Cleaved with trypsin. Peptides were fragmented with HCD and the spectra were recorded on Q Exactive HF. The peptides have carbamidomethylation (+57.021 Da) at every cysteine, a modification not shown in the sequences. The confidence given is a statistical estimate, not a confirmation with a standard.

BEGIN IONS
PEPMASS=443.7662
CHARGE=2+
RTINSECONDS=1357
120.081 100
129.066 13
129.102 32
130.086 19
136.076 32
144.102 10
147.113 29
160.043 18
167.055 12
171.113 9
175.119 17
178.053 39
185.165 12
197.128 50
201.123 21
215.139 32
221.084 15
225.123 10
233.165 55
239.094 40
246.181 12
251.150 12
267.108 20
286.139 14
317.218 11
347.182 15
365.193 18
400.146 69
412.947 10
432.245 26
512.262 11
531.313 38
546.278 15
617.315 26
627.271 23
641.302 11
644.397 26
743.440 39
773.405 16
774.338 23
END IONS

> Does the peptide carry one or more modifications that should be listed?
The answer is no.

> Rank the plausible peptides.
EIIVDAVK
Probability correct: 0.99
Close rivals: none found

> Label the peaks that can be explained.
147.113 y1, 246.181 y2, 317.218 y3, 432.245 y4, 531.313 y5, 644.397 y6, 129.102 y1-H2O, 130.086 y1-NH3, 225.123 b2-H2O, 215.139 a2, 286.139 internal VDA

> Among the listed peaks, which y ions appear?
y1, y2, y3, y4, y5 and y6.